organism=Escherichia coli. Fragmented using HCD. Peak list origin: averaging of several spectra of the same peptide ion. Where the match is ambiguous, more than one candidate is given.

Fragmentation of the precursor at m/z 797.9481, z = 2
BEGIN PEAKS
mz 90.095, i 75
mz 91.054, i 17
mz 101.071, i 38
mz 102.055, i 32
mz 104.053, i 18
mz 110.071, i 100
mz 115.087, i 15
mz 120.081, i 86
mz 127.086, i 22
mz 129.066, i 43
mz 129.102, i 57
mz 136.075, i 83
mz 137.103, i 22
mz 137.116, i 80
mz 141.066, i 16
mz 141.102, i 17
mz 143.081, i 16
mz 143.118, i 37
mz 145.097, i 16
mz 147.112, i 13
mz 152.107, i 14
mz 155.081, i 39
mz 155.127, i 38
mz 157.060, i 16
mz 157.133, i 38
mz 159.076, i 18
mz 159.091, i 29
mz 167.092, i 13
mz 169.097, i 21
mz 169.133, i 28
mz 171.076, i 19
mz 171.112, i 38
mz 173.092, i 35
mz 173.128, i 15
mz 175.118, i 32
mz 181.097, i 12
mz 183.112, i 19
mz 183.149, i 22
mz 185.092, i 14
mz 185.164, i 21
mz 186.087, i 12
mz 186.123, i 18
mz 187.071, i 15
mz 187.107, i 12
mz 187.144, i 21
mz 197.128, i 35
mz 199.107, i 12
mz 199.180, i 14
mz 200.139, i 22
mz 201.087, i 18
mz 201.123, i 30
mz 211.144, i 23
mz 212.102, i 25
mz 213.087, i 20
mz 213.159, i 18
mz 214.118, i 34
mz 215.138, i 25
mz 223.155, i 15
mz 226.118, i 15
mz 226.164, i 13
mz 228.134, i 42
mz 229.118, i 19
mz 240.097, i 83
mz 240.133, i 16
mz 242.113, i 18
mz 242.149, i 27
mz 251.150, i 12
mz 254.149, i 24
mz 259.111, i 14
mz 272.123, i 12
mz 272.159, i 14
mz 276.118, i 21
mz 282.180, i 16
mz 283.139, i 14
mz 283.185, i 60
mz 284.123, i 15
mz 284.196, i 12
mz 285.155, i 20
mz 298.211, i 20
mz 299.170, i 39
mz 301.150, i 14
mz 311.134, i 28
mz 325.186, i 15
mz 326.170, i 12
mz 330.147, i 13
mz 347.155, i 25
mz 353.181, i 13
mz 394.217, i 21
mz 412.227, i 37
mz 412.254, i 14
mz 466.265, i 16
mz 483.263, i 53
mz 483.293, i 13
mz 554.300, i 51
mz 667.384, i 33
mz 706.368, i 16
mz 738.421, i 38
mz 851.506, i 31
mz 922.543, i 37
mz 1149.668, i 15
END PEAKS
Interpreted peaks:
imm. E	102.06
y1-H2O	137.12
y1	155.13
b2-H2O	157.06
y2	226.16
b3	276.12
y3	283.19
b4	347.16
y4-H2O	394.22
y4	412.23
y5	483.26
y6	554.30
y7	667.38
y8	738.42
y9	851.51
y10	922.54
y12	1149.67
Ranking:
1. SSTAVNLALALAAEGAK(+8) 99%
PTMs: a heavy SILAC label on K17
Chemical formula: C62[13C]6H119N17[15N]2O24
Intensity explained: 22%
Bonds covered: 13 of 16
Organism: Escherichia coli
Order not fixed by the main ion series: S1-T3, N6-L7